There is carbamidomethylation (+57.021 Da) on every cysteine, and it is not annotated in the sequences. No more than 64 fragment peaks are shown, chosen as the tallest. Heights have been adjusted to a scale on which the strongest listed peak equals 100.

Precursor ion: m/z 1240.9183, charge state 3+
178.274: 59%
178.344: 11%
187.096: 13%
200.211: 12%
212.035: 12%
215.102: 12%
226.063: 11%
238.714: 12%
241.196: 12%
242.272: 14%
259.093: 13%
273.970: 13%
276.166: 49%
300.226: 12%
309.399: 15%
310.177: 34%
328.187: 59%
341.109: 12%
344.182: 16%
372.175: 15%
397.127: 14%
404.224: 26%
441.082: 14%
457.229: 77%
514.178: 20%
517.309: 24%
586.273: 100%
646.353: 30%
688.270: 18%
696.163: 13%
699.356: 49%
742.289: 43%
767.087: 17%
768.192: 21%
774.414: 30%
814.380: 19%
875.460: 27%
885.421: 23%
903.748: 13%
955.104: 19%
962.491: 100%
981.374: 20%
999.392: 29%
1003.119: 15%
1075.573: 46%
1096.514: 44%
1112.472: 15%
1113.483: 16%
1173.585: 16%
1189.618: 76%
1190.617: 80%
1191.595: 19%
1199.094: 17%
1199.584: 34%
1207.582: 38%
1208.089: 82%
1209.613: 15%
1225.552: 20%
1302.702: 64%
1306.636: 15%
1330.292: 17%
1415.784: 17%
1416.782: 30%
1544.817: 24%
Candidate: (+42.01)-ATLEELDAQT(+79.97)LPGDDELDQEILNLSTQELQTR (near certain)
Formula: C153H251N40O65P
Calculated mass: 3719.7303 Da
Explained intensity: 65%
Bonds covered: 20 of 31
Measured neutral mass: 3719.733 Da
Order not fixed by the main ion series: A1-T2, Q9-L11, P12-Q19, T31-R32
Peak annotations:
y2	276.166
y3	404.224
y4	517.309
y5	646.353
y6	774.414
y7	875.460
y8	962.491
y9	1075.573
y10	1189.618
y11	1302.702
y12	1415.784
y13	1544.817
y21²⁺	1207.582
b2	215.102
b3	328.187
b4	457.229
b5	586.273
b6	699.356
b7	814.380
b8	885.421
b3-H2O	310.177
b10-H3PO4	1096.514
internal EE	259.093
internal TLE	344.182
internal LEE	372.175
internal PGDDE	514.178
y10+i	1190.617
y21²⁺+i	1208.089

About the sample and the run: Species in the dataset: Saccharomyces cerevisiae and Homo sapiens. Conditions of this sample: extract: phosphopeptides (Fe(III)-IMAC enrichment). Measurements were performed with Orbitrap Fusion Lumos as the instrument.